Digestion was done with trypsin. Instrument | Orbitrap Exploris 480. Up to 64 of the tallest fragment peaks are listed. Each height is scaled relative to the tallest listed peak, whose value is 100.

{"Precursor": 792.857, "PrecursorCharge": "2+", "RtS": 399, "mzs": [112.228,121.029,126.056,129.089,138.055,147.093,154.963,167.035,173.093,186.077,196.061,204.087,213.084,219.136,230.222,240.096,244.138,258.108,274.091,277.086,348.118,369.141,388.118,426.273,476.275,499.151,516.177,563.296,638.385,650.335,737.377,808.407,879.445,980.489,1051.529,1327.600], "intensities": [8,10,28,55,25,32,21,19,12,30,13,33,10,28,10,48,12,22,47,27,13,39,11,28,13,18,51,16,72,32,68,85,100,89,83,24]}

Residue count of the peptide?
It has 15 residues.

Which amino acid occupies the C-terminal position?
Lysine, K.

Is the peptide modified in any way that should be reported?
Yes. The peptide carries the following: oxidation on M4.

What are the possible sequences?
{"EQEM[+15.9949]ATAASSSSLEK": "99%"}

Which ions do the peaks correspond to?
{"476.275": "y4+", "563.296": "y5+", "650.335": "y6+", "737.377": "y7+", "808.407": "y8+", "879.445": "y9+", "980.489": "y10+", "1051.529": "y11+", "1327.600": "y13+", "258.108": "b2+", "240.096": "b2-H2O+", "369.141": "b3-H2O+", "516.177": "b4-H2O+", "173.093": "AT internal", "277.086": "EM[+15.9949] internal"}